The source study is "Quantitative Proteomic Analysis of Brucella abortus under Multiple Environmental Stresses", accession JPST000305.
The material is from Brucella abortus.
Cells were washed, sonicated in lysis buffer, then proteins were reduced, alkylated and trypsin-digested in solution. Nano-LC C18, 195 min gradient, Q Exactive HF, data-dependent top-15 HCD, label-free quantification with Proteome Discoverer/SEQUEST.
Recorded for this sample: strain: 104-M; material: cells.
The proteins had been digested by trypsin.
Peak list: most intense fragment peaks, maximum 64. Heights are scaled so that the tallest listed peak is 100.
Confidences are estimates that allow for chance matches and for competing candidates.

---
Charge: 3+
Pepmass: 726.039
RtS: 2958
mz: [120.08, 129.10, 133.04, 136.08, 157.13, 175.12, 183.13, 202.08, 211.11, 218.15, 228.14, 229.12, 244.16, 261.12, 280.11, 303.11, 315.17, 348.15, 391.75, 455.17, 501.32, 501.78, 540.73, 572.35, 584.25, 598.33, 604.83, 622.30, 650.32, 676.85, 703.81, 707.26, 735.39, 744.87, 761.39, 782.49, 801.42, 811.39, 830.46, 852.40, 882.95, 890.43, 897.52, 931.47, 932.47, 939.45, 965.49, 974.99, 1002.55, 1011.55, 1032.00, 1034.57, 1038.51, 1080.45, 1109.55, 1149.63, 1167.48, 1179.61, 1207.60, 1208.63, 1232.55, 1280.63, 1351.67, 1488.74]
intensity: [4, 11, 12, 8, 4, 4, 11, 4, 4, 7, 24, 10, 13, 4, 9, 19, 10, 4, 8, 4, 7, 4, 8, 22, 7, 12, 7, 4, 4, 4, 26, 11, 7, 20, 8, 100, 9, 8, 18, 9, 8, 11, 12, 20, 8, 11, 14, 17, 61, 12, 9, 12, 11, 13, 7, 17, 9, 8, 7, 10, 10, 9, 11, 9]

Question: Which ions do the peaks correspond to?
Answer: 175.12 -> y1 +R | 501.32 -> y4 +VQV | 572.35 -> y5 +A | 782.49 -> y7 +PI | 391.75 -> y7^2 | 897.52 -> y8 +D | 1034.57 -> y9 +H | 1280.63 -> y11 +MD | 1351.67 -> y12 +A | 1488.74 -> y13 +H | 744.87 -> y13^2 | 801.42 -> y14^2 +I | 882.95 -> y15^2 +Y | 931.47 -> y16^2 +P | 974.99 -> y17^2 +S | 1032.00 -> y18^2 +N | 228.14 -> b2 +IN | 315.17 -> b3 +S | 211.11 -> b2-17 | 202.08 -> int NS | 261.12 -> int PY | 348.15 -> int SPY | 455.17 -> int HAMD | 136.08 -> immonium Y

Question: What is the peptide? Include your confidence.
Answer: INSPYIHAMDHDPIAVQVR
Reliability: 0.99
Alternative assignments: none close